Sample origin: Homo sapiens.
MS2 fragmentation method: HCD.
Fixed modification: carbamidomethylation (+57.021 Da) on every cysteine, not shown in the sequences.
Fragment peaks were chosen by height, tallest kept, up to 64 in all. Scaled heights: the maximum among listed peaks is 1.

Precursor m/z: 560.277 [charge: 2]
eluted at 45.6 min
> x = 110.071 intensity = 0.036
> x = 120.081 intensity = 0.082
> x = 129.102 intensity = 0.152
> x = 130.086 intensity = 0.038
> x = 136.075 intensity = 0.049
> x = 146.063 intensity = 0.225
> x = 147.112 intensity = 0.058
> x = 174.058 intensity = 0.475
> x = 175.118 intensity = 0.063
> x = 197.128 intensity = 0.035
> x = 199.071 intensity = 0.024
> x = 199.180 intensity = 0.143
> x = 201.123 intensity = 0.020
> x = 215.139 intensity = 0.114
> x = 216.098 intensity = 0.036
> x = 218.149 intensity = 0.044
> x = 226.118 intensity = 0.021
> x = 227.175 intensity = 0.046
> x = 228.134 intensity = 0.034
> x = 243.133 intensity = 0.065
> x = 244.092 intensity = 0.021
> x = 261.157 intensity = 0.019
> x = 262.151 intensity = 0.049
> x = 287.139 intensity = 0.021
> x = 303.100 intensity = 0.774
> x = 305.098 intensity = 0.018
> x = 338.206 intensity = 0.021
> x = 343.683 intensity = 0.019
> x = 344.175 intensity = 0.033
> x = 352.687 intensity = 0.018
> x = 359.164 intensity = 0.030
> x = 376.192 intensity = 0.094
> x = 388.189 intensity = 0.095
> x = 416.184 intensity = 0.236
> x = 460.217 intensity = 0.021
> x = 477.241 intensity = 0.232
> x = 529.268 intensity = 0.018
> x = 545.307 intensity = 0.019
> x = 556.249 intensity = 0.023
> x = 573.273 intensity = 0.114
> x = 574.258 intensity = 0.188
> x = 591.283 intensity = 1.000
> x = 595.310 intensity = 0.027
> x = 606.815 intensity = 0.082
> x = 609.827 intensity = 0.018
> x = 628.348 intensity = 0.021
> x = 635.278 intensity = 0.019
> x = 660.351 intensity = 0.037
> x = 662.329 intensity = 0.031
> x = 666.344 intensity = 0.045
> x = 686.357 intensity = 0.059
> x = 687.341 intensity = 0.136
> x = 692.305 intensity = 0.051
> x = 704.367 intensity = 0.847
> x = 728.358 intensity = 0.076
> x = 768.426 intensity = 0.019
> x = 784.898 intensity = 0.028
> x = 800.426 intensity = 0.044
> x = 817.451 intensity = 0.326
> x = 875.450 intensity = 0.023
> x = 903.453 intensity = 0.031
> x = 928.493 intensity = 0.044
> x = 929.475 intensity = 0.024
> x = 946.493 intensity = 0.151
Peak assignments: 175.118 [y1], 262.151 [y2], 376.192 [y3], 477.241 [y4], 591.283 [y5], 704.367 [y6], 352.687 [y6 2+], 817.451 [y7], 946.493 [y8], 174.058 [b1], 303.100 [b2], 416.184 [b3], 529.268 [b4], 359.164 [y3-NH3], 460.217 [y4-NH3], 573.273 [y5-H2O], 574.258 [y5-NH3], 287.139 [y5-H2O 2+], 686.357 [y6-H2O], 687.341 [y6-NH3], 343.683 [y6-H2O 2+], 344.175 [y6-NH3 2+], 800.426 [y7-NH3], 929.475 [y8-NH3], 146.063 [a1], 388.189 [a3], 199.180 [int LL-CO], 215.139 [int EL-CO], 216.098 [int NT], 227.175 [int LL], 228.134 [int LN], 243.133 [int EL]
Best candidate: [Acetyl]-MELLNTNSR
Match probability: 0.99
Lower-ranked matches: -
Mods: acetylation on the N-terminus
Elemental formula: C45H78N14O17S
Share of listed intensity explained: 82%
Bonds covered: 8 of 8
Precursor neutral mass: 1118.539 Da
Order not shown by the fragments: none